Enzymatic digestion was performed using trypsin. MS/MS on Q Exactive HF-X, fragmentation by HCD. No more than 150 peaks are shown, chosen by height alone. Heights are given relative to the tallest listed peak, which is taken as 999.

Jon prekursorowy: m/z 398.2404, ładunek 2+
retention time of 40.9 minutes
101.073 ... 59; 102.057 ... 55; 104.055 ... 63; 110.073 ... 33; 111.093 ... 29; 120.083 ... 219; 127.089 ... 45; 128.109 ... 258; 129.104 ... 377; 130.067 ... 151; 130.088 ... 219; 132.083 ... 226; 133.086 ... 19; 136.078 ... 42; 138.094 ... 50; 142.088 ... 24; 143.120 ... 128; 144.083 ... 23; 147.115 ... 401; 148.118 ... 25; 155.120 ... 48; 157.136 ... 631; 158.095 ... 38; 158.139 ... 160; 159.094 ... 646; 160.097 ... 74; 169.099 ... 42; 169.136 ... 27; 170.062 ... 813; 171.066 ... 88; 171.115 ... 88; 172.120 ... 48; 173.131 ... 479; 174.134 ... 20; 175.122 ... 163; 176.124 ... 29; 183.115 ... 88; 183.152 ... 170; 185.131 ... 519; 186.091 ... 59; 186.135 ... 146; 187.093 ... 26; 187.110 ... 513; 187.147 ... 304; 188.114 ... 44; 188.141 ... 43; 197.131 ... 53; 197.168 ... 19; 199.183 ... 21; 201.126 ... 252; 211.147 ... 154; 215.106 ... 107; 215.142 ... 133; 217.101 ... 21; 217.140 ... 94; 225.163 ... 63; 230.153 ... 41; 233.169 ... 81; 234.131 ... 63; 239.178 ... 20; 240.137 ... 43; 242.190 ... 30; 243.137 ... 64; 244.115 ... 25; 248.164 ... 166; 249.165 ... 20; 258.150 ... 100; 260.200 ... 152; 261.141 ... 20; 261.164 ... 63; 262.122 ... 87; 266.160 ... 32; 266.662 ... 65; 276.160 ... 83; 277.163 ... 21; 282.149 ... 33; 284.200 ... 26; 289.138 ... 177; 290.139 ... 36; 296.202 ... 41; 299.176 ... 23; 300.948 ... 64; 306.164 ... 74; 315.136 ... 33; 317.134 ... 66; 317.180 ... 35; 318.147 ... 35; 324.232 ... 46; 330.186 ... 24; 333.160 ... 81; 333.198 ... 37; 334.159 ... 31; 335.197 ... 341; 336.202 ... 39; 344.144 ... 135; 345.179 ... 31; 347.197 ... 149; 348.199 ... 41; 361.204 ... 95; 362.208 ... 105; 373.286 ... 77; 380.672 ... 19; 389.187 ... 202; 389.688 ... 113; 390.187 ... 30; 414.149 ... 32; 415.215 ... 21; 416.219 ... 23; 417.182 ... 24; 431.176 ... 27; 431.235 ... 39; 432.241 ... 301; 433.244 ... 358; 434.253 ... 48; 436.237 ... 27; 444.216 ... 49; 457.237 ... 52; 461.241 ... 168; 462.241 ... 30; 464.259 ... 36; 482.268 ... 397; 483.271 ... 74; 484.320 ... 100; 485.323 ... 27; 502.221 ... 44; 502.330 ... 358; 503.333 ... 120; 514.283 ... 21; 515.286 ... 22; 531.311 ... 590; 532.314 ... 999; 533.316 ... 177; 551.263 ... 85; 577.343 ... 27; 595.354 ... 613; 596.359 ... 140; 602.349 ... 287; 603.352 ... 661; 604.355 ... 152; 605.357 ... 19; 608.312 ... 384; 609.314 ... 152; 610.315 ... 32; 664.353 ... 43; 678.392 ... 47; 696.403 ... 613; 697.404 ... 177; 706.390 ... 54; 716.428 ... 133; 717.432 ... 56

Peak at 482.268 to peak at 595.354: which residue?
Gap: 113.086 | Match: leucine or isoleucine (L/I) | Residue mass: 113.084

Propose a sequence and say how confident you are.
VTLFSTK
Assignment confidence: 99%

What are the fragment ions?
147.115: y1
248.164: y2
335.197: y3
482.268: y4
595.354: y5
696.403: y6
201.126: b2
129.104: y1-H2O
130.088: y1-NH3
230.153: y2-H2O
464.259: y4-H2O
577.343: y5-H2O
678.392: y6-H2O
183.115: b2-H2O
296.202: b3-H2O
173.131: a2
330.186: int(LFS-H2O)
348.199: int(LFS)
120.083: Imm-F
148.118: y1 isotope
174.134: a2 isotope
249.165: y2 isotope
336.202: y3 isotope
483.271: y4 isotope
596.359: y5 isotope
697.404: y6 isotope